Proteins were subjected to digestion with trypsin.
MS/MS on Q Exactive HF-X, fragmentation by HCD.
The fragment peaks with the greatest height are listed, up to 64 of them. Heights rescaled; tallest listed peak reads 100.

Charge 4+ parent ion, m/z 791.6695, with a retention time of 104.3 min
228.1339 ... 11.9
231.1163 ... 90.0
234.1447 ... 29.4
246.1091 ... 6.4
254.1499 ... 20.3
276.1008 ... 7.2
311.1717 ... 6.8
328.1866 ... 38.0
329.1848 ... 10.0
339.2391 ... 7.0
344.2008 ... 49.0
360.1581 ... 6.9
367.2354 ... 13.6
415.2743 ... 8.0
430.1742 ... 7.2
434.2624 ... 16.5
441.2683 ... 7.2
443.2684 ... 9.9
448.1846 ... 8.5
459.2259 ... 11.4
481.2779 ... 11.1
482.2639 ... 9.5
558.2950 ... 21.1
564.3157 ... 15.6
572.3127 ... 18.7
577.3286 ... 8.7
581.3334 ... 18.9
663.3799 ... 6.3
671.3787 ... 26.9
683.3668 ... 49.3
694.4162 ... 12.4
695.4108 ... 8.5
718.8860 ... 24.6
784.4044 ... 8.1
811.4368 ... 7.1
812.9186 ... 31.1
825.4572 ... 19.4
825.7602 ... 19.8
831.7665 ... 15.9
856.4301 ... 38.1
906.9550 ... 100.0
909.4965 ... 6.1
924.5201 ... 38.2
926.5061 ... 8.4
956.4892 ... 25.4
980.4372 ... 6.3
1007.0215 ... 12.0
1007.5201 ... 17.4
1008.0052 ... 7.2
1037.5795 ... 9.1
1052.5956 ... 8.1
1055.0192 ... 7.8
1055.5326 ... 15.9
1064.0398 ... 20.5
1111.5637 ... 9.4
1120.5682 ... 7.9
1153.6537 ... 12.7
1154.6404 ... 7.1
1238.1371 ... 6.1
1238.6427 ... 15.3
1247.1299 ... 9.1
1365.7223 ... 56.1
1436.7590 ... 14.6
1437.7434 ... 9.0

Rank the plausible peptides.
  MVLVDLPGVINTVTSGMAPDTKETIFSISK, near certain

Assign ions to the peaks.
228.1339: int IN
231.1163: b2
234.1447: y2
246.1091: int TSG
254.1499: int PGV
276.1008: int SGM
328.1866: int LVD
344.2008: b3
367.2354: int LPGV
415.2743: a4
434.2624: y4
441.2683: int LVDL
443.2684: b4
481.2779: int PGVIN
558.2950: b5
577.3286: y10 2+
581.3334: y5
671.3787: b6
683.3668: y12 2+
694.4162: y6
718.8860: y13 2+
784.4044: y14 2+
812.9186: y15 2+
825.4572: b8
831.7665: y24 3+
856.4301: y16 2+
906.9550: y17 2+
924.5201: b9
956.4892: y18 2+
1007.0215: y19 2+
1007.5201: y19 2+ isotope
1052.5956: y9
1055.0192: y20-H2O 2+
1055.5326: y20-NH3 2+
1064.0398: y20 2+
1153.6537: y10
1238.1371: y24-H2O 2+
1238.6427: y24-NH3 2+
1365.7223: y12
1436.7590: y13

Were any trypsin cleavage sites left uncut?
The missed-cleavage count is 1, with no cut after K22.

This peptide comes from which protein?
Dynamin-like GTPase OPA1, mitochondrial (OPA1, O60313), residues 394 to 423.